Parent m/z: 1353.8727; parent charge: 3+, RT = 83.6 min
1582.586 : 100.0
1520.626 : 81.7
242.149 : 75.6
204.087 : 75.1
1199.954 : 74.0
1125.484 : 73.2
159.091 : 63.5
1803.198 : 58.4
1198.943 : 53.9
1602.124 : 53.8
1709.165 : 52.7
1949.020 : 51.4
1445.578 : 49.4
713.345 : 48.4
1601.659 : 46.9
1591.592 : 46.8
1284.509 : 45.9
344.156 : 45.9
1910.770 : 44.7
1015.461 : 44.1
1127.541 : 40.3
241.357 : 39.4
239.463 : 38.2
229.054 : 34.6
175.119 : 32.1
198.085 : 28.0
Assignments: 1582.59: y13, 1520.63: y25(2+), 242.15: b2, 1125.48: y10, 159.09: immonium W, 1198.94: y19(2+), 1709.17: y28(2+), 1445.58: y12, 1591.59: y26-18(2+), 344.16: int. QSGA
Ranking:
- LQSGAWGC(cam)C(cam)PFTQAVC(cam)C(cam)EDHIHC(cam)C(cam)PAGFTC(cam)DTQ(deam)K (tentative, 50%)
Observed mass: 4058.596 Da

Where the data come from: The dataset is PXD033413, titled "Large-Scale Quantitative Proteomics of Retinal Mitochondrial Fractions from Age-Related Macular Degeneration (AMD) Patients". The sample material stems from Homo sapiens. The sample: material: retinal pigment epithelium, organelle-enriched fraction; clinical group: early AMD (Minnesota Grading System stage 2). Proteins were subjected to digestion with trypsin. For these measurements the instrument was Orbitrap Fusion Lumos.